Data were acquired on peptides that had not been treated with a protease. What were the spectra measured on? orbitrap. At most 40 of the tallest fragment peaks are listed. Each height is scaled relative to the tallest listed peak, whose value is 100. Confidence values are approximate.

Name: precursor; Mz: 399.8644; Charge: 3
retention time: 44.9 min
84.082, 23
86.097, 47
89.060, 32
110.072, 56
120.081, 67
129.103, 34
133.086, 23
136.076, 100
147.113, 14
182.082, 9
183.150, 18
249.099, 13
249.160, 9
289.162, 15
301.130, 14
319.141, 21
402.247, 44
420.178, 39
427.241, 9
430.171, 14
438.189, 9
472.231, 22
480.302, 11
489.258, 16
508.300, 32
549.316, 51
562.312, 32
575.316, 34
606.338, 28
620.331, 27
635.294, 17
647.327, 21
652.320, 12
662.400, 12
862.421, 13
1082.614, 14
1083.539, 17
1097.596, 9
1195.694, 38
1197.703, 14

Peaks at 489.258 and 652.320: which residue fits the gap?
The spacing comes out at 163.062. That corresponds to tyrosine (Y), residue mass 163.063.

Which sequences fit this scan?
QRFGYVQHY (prob. 99%)

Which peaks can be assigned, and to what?
110.072 imm. H, 120.081 imm. F, 136.076 imm. Y, 182.082 y1, 301.130 y2-H2O, 319.141 y2, 430.171 y3-NH3, 472.231 b4-NH3, 489.258 b4, 635.294 b5-NH3, 652.320 b5, 862.421 b7-NH3
Probably co-isolated: VRNGYGFINR [z=3] - 289.162 y2, 402.247 y3, 427.241 b4, 549.316 y4, 606.338 y5, 647.327 b6